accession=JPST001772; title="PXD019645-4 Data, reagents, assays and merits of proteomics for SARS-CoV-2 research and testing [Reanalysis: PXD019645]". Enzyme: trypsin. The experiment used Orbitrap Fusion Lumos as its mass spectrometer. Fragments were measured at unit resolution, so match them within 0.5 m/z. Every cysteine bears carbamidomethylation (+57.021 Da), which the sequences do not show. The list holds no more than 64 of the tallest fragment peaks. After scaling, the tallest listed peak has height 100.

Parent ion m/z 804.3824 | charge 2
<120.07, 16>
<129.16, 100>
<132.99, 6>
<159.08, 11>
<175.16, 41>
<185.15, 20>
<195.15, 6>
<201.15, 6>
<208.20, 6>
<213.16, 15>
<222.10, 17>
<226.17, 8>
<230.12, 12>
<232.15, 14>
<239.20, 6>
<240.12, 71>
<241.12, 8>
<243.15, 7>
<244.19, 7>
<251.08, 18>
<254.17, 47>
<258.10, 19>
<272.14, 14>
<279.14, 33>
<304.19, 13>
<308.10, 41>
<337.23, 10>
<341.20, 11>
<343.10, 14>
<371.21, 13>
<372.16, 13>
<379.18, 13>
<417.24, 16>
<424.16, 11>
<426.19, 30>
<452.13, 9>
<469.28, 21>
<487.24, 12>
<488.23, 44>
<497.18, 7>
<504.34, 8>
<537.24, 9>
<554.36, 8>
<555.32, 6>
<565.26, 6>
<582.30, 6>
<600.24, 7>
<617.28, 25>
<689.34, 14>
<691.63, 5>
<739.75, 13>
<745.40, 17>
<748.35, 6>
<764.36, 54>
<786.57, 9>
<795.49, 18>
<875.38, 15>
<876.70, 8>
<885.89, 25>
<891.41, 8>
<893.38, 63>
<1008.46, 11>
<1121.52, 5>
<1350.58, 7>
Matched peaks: [(175.16, "y1 +R"), (304.19, "y2 +E"), (417.24, "y3 +L"), (488.23, "y4 +A"), (617.28, "y5 +E"), (764.36, "y6 +F"), (893.38, "y7 +E"), (1008.46, "y8 +D"), (1121.52, "y9 +L"), (1350.58, "y11 +ND"), (739.75, "y12²⁺ +K"), (258.10, "b2 +EK"), (372.16, "b3 +N"), (487.24, "b4 +D"), (875.38, "y7-H2O"), (240.12, "b2-H2O"), (469.28, "b4-H2O"), (582.30, "b5-H2O"), (230.12, "a2"), (795.49, "p-H2O²⁺"), (120.07, "imm(F)")]
Candidates:
1. EKNDLDEFEALER (0.99)
Share of listed intensity explained: 43%; Backbone bonds with an ion: 12 of 12; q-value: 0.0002; Observed mass: 1606.750 Da